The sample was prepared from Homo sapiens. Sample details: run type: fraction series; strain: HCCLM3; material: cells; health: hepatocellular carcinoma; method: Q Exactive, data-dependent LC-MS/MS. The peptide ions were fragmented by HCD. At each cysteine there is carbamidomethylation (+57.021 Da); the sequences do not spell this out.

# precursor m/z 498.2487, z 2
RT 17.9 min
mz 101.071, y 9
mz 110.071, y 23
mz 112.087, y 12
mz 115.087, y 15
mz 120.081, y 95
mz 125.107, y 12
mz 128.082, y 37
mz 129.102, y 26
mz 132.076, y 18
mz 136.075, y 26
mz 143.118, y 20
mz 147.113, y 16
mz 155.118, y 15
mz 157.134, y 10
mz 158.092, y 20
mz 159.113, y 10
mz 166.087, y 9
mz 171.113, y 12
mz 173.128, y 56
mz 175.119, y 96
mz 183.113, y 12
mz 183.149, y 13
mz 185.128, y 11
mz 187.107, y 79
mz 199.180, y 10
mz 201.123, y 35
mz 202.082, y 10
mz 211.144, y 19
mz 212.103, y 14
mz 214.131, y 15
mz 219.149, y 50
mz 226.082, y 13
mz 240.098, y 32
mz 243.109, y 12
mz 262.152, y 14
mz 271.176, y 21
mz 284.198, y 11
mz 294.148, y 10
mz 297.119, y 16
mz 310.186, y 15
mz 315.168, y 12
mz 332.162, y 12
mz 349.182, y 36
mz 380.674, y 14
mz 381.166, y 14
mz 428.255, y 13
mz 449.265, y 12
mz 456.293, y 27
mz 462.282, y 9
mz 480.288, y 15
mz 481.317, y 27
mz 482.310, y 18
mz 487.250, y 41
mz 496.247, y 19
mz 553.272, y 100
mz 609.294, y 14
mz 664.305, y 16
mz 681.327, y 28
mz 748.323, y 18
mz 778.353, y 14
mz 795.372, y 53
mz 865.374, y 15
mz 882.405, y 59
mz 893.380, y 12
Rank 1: LSNQGFSSR
Reliability: secure, 99%
PTMs: none; Mass error: -0.4 ppm; Backbone bonds with an ion: 8 of 8; Protein: Cyclin-G-associated kinase (GAK, O14976); Position in protein: 1184-1192; Protein's organism: Homo sapiens; Measured neutral mass: 994.483 Da
Ion assignments: 553.272 [y(5)], 175.119 [y(1)], 120.081 [immonium F], 882.405 [y(8)], 173.128 [a(2)], 795.372 [y(7)], 349.182 [y(3)], 201.123 [b(2)], 681.327 [y(6)], 158.092 [y(1)-NH3], 496.247 [y(4)], 664.305 [y(6)-NH3], 865.374 [y(8)-NH3], 778.353 [y(7)-NH3], 262.152 [y(2)], 112.087 [immonium R-NH3], 243.109 [int(NQ)], 183.113 [b(2)-H2O], 315.168 [b(3)], 202.082 [int(SN)], 101.071 [immonium Q]